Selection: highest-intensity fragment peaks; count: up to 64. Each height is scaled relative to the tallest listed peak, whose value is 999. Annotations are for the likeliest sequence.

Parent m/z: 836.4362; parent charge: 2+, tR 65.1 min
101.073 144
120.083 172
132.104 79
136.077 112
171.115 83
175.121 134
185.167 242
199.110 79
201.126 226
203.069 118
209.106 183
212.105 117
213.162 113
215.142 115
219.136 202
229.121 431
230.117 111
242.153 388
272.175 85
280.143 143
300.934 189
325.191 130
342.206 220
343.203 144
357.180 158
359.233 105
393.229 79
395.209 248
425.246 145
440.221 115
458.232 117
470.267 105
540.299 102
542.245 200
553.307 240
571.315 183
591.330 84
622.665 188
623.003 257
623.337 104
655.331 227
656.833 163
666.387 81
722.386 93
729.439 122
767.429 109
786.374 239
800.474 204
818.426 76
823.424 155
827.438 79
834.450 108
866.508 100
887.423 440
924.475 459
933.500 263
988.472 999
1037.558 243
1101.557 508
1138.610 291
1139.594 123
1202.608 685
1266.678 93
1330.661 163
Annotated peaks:
- y1 +R, 175.121
- y3 +GY, 395.209
- y4 +M[+15.9949], 542.245
- y5 +L, 655.331
- y6 +M, 786.374
- y7 +T, 887.423
- y8 +T, 988.472
- y9 +L, 1101.557
- y10 +T, 1202.608
- y11 +Q, 1330.661
- y12^2 +I, 722.386
- b2 +LD, 229.121
- b3 +I, 342.206
- b4 +Q, 470.267
- b5 +T, 571.315
- y5-CH4SO, 591.330
- y7-CH4SO, 823.424
- y8-CH4SO, 924.475
- y9-CH4SO, 1037.558
- y10-CH4SO, 1138.610
- y11-H2O^2, 656.833
- b5-H2O, 553.307
- b6-H2O, 666.387
- a2, 201.126
- precursor-H2O^2, 827.438
- internal-QT-H2O, 212.105
- internal-TL, 215.142
- internal-QT, 230.117
- internal-IQ, 242.153
- internal-IQT-H2O, 325.191
- internal-IQT, 343.203
- internal-DIQ, 357.180
- internal-DIQT, 458.232
- imm. Q, 101.073
- imm. Y, 136.077
ID: LDIQTLTTMLM[+15.9949]GYR, very likely, 85%; else IDIQTLTTMLM[+15.9949]GYR, long shot, 15%
Leucine and isoleucine cannot be told apart here.
PTMs: oxidation on M11 | Formula: C72H122N18O23S2 | Mass error: +12.4 ppm | Explained intensity: 68% | Bonds covered: 11 of 13 | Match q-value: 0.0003

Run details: Sample conditions: material: bacterial cells; medium: meat simulation medium; time: exponential growth phase. Enzyme used for proteolysis: trypsin. Peptides were fragmented with HCD and the spectra were recorded on Q Exactive HF-X.